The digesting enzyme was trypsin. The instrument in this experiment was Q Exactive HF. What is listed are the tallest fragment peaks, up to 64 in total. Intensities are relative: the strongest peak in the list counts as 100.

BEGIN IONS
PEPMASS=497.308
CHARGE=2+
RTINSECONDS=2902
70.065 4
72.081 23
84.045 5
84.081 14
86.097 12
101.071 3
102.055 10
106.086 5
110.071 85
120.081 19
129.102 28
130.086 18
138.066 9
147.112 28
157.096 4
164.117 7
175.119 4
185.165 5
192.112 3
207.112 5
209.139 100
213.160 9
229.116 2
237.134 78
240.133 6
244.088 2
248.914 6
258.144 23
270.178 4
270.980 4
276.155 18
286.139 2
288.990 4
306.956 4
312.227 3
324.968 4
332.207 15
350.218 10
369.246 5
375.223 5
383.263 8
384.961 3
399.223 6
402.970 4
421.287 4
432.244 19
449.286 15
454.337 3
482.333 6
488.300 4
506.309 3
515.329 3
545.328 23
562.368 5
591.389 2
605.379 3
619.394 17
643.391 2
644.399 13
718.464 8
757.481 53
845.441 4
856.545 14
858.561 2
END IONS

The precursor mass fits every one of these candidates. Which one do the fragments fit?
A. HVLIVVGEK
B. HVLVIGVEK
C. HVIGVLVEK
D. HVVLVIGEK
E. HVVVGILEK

Answer: B (HVLVIGVEK).

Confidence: 0.99
Ions assigned:
72.081: immonium V
84.045: immonium E-H2O
84.081: immonium K-NH3
86.097: immonium L/I
102.055: immonium E
110.071: immonium H
129.102: y1-H2O
130.086: y1-NH3
147.112: y1
157.096: GV internal
185.165: VL-CO internal
209.139: a2
213.160: VL internal
229.116: VE internal
237.134: b2
258.144: y2-H2O
270.178: VIG internal
276.155: y2
286.139: GVE internal
312.227: VLV internal
332.207: b3-H2O
350.218: b3
369.246: VIGV internal
375.223: y3
383.263: LVIG internal
399.223: IGVE internal
432.244: y4
449.286: b4
488.300: precursor-H2O²⁺
545.328: y5
562.368: b5
619.394: b6
644.399: y6
718.464: b7
757.481: y7
856.545: y8